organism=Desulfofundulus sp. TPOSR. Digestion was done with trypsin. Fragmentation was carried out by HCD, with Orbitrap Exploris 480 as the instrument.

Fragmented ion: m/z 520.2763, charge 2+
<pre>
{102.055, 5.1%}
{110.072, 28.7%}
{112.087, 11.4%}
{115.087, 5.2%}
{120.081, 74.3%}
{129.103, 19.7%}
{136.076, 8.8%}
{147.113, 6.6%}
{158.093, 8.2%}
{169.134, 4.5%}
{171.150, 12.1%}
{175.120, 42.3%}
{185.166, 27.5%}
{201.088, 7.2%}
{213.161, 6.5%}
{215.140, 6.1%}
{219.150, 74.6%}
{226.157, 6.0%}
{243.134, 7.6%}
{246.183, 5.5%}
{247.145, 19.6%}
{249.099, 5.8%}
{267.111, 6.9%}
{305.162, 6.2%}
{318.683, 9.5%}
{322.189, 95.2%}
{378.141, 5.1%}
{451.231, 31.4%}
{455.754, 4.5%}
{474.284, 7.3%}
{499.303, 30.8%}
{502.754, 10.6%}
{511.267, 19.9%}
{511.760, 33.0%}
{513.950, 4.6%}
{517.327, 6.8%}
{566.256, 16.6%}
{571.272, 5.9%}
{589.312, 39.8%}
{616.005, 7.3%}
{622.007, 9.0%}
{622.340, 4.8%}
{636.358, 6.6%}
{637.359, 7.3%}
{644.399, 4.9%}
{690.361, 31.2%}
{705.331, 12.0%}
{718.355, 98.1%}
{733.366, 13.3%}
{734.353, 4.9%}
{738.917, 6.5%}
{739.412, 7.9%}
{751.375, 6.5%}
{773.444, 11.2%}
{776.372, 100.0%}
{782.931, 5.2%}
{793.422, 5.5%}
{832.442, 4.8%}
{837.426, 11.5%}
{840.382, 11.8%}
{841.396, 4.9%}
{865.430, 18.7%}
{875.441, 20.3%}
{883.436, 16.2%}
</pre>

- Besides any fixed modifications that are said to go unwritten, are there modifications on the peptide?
  No, none to report.

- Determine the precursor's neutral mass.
  A neutral mass of 1038.538 Da follows from (m/z − 1.00728) × 2.

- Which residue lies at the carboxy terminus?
  Lysine, i.e. K.

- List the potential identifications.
  EHELGVEVK, probability 90%

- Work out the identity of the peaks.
  776.372,b7-H2O
511.760,parent-NH3^2+
110.072,H immonium
875.441,b8-H2O
511.267,parent-H2O^2+
129.103,y1-H2O
566.256,b5
773.444,y7
267.111,b2
147.113,y1
249.099,b2-H2O
246.183,y2
378.141,b3-H2O
102.055,a1
644.399,y6
455.754,y8^2+

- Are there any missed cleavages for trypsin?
  No missed sites.

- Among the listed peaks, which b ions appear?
  b2 and b5.